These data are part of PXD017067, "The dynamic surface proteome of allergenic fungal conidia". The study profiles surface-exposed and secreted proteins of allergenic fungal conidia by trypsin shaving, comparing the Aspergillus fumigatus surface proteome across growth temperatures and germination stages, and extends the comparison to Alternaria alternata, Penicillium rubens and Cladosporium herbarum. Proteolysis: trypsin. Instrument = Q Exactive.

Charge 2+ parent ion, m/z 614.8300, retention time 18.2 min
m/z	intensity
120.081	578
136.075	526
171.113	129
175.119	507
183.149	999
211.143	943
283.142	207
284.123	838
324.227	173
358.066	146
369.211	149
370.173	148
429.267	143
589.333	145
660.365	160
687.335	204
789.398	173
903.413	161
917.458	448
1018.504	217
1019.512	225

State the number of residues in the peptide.
Its length is 11 residues.

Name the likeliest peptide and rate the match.
LPTQEAVESVR
Confidence: 99%

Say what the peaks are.
mz,ion
171.11,internal-AV
175.12,y1
183.15,a2
211.14,b2
589.33,y5
660.37,y6
789.40,y7
917.46,y8
1018.50,y9
1019.51,y9+i

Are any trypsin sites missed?
Count: 0.

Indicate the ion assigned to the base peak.
Ion a2 is the peak at m/z 183.149: the first 2 residues (LP), charge 1+, minus CO.

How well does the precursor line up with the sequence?
-0.4 ppm, based on a calculated m/z of 614.8302.